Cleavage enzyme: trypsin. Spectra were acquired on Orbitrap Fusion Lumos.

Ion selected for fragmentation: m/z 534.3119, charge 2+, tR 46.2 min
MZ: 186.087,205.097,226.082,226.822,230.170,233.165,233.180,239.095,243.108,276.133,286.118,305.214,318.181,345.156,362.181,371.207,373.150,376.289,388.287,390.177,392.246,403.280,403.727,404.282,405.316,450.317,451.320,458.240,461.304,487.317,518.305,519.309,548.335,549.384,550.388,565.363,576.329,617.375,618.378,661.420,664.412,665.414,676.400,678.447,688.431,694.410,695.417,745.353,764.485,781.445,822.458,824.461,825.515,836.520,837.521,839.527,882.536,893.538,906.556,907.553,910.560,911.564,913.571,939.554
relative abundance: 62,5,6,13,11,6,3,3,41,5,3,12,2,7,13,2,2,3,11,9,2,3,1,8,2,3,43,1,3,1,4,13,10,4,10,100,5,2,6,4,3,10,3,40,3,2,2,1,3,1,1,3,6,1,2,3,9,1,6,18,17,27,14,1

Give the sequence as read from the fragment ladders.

The precursor sits at m/z 534.3119 with charge 2+, so the neutral mass is 1066.609 Da.

y series | from C-terminus | start H2O + H+ (19.018):
y1 451.320: +432.302 = K(+304.21)
y2 565.363: +114.043 = N
y3 678.447: +113.084 = L/I
y4 825.515: +147.068 = F
y5 882.536: +57.021 = G
Taking the last y ion from MH+ leaves 185.08 = a mass that would fit A + N, or G + Q

We read the b series from the N-terminus, starting from a proton (1.007):
b2 186.087: +185.080 = a mass that would fit A + N, or G + Q
b3 243.108: +57.021 = G
b4 390.177: +147.069 = F
Delta (MH+ - H2O - last b): 659.43 = a stretch that the mass alone does not identify

These singly charged ions give only part of the sequence: [gap 185.080]GFLNK(tmtpro). Each L may be isoleucine.

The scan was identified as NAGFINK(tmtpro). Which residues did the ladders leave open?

NA weighs 185.080, for the gap of 185.080.
Whole peptide: calculated 1066.610 Da, measured 1066.609.

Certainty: very high
Peak labels:
b2: 186.087
GF internal: 205.097
b3-17: 226.082
b3: 243.108
AGF internal: 276.133
whole tag: 305.214
GFI internal: 318.181
a4: 362.181
b4-17: 373.150
b4: 390.177
y1: 451.320
y2-17: 548.335
y2: 565.363
y3-17: 661.420
y3: 678.447
y4: 825.515
y5: 882.536